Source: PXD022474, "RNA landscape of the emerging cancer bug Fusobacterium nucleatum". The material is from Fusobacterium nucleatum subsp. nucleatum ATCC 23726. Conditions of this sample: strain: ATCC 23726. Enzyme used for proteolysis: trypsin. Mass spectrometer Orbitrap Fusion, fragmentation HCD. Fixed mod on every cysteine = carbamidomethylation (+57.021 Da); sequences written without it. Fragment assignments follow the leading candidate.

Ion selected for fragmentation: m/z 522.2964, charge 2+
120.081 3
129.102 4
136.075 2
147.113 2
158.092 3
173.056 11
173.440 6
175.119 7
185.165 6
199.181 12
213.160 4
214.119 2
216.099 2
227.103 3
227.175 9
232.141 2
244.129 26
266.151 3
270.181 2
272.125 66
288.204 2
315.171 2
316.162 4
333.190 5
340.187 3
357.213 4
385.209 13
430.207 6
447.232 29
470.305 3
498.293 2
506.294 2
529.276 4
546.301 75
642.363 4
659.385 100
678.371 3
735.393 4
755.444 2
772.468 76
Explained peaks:
659.385,y6
772.468,y7
546.301,y5
272.125,b3
447.232,y4
244.129,a3
385.209,b4
199.181,internal-IL-CO
173.056,b2
227.175,internal-IL
175.119,y1
430.207,y4-NH3
185.165,internal-VI-CO
333.190,y3
213.160,internal-VI
529.276,y5-NH3
316.162,y3-NH3
357.213,a4
642.363,y6-NH3
158.092,y1-NH3
232.141,y2
498.293,b5
755.444,y7-NH3
214.119,internal-VN
216.099,internal-NT
270.181,internal-GVI
Sequence: DGVILVNTGR
How sure: 0.99
Modified residues: none | Elemental formula: C44H78N14O15 | Matched intensity: 92% | Backbone bonds with an ion: 8 of 9 | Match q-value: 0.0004 | Observed mass: 1042.578 Da